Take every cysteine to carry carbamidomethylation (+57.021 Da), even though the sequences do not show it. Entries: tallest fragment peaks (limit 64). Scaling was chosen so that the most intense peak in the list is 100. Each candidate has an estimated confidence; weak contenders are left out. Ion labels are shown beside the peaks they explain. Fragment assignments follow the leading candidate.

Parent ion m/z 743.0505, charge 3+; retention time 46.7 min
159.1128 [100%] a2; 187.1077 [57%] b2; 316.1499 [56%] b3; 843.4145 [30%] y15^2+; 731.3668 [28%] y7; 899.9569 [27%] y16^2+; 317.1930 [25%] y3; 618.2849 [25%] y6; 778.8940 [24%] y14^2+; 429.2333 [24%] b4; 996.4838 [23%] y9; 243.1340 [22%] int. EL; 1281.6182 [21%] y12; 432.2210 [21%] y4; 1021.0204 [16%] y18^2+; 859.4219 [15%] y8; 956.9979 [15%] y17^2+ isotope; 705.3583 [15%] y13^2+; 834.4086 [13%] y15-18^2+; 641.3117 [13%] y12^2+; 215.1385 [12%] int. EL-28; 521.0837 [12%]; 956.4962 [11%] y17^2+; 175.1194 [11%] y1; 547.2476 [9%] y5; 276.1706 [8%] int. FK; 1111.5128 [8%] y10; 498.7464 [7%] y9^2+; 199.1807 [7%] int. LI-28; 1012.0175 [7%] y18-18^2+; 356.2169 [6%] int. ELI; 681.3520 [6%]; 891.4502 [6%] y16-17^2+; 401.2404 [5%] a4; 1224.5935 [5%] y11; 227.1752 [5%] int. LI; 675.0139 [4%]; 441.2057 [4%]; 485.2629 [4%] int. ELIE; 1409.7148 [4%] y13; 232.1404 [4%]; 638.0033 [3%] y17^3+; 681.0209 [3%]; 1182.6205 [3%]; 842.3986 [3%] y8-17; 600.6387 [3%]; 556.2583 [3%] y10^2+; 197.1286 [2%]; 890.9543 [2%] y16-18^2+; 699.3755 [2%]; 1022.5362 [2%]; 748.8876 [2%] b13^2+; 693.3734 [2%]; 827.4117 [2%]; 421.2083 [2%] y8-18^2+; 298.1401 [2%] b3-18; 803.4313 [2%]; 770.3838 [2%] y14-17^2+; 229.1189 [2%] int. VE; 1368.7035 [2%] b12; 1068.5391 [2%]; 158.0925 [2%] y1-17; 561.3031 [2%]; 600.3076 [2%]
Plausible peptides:
1. SVELIEFKGLDHQLADDAAR, 99%
PTMs: none; Formula: C97H155N27O33; Bonds covered: 17 of 19; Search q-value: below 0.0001; From protein: Acylamino-acid-releasing enzyme (CCNA_03355, A0A0H3CC42); Position in protein: 625-644

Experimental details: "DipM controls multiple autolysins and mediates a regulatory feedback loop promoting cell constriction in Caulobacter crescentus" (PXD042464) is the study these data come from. Sample origin: Caulobacter vibrioides. Formaldehyde-crosslinked cells grown in M2G with xylose were lysed (French press, Triton X-100), anti-FLAG magnetic bead pull-down, on-bead trypsin digestion, C18 cleanup, LC-MS/MS on Q Exactive Plus. The sample: strain: NA1000 derivative; material: cells; extract: anti-FLAG co-immunoprecipitation after formaldehyde crosslinking. The proteins had been digested by trypsin. Acquisition details: instrument Q Exactive Plus, fragmentation HCD.